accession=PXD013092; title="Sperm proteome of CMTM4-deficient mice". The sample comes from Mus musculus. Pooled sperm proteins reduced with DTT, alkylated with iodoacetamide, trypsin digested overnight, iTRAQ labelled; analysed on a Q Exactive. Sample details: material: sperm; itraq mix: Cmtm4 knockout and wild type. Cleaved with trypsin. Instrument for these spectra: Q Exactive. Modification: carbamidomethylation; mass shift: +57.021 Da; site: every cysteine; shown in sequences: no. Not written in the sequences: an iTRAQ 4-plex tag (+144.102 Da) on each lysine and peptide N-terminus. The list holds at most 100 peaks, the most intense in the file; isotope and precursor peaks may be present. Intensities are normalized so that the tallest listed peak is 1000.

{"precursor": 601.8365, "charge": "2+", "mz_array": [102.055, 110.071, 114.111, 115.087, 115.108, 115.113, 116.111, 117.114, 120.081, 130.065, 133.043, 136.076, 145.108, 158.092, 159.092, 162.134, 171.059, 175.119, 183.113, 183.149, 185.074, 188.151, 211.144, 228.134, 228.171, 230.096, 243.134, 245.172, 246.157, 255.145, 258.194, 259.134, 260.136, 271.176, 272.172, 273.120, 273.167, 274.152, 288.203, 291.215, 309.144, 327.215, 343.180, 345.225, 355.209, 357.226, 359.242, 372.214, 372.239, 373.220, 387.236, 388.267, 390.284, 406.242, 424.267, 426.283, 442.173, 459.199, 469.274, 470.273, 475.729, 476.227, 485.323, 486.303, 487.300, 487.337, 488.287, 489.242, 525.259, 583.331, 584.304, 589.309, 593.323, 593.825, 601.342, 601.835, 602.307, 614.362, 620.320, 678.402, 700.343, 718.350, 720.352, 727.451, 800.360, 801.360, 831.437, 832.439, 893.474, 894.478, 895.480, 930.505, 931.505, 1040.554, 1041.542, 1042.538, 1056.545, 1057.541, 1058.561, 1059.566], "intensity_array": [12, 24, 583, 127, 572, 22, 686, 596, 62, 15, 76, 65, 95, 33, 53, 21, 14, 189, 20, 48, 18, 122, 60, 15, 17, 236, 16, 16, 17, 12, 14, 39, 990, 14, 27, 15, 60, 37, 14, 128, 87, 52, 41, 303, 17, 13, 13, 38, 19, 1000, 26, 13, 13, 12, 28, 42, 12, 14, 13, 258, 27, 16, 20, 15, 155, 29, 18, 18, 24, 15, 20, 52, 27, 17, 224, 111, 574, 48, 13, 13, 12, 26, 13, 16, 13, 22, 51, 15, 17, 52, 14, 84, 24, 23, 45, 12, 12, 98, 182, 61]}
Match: QVLELWDR, very likely
Mods: only the fixed ones
Calculated monoisotopic mass: 1201.6577 Da
Error: +0.6 ppm
Explained intensity: 37%
Backbone bonds with an ion: 6 of 7
From protein: Transmembrane protein 245 (Tmem245, B1AZA5)
Position in protein: 556-563
Precursor neutral mass: 1201.658 Da
Order taken from the database: W6-D7
Fragment matches:
* 175.12 = y1
* 589.31 = y4
* 718.35 = y5
* 831.44 = y6
* 930.51 = y7
* 273.17 = b1
* 372.24 = b2
* 485.32 = b3
* 614.36 = b4
* 727.45 = b5
* 158.09 = y1-NH3
* 273.12 = y2-NH3
* 459.20 = y3-NH3
* 700.34 = y5-H2O
* 355.21 = b2-NH3
* 245.17 = a1
* 593.32 = parent-NH3 2+
* 601.84 = parent 2+
* 102.06 = imm E
* 159.09 = imm W
* 145.11 = cleaved tag
* 114.11 = tag reporter
* 115.11 = tag reporter
* 115.11 = tag reporter
* 116.11 = tag reporter
* 117.11 = tag reporter
* 593.83 = parent-NH3 2+ M+1
* 832.44 = y6 M+1
* 931.51 = y7 M+1